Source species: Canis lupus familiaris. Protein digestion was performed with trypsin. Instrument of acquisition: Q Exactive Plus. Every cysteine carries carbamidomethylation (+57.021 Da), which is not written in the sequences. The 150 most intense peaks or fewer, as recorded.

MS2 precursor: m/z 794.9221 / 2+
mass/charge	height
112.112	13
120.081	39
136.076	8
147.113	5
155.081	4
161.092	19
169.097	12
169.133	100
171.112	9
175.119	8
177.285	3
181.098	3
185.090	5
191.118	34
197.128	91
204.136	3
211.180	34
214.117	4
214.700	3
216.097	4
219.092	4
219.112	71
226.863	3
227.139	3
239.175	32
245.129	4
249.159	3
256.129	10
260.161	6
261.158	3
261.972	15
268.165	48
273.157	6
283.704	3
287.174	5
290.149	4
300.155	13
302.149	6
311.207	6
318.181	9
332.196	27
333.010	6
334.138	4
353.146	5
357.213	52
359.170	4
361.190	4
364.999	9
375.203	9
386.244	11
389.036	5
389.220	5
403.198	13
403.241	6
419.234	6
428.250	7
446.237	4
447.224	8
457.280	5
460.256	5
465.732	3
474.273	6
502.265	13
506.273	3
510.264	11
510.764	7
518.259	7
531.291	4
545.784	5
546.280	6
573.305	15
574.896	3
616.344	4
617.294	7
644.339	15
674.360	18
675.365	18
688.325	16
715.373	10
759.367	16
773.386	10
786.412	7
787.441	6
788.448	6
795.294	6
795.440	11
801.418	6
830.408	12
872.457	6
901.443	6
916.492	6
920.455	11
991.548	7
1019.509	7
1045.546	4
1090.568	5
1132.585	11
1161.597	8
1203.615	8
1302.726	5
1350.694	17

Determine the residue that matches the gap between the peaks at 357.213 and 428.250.
The gap comes to 71.037. The residue that fits is alanine (A), residue mass 71.037.

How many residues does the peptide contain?
Residues: 17.

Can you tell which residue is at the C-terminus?
A, alanine.

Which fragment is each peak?
219.112	b2
357.213	y4
268.165	internal APV
120.081	immonium F
191.118	a2
332.196	b3
161.092	y2
573.305	internal PSAFVA
403.198	internal PSAF
502.265	internal PSAFV
300.155	internal LAD
920.455	b9
256.129	internal PSA
773.386	b8
318.181	internal AFV
447.224	internal FLAD
1161.597	b12
518.259	b5
1019.509	b10
786.412	p-NH3^2
428.250	y5
260.161	y3
1090.568	b11
389.220	internal AFVA
214.117	internal AAA

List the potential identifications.
AFLADPSAFVAAAPVAA
Certainty: 0.99

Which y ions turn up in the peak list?
y2, y3, y4 and y5.

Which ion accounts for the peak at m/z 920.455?
The ion at m/z 920.455 is b9, corresponding to the first 9 residues (AFLADPSAF), charge 1+.

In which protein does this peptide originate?
Large ribosomal subunit protein uL10 (A0A8C0RRN4), residues 285 to 301; it is shared, with other genes numbering 6.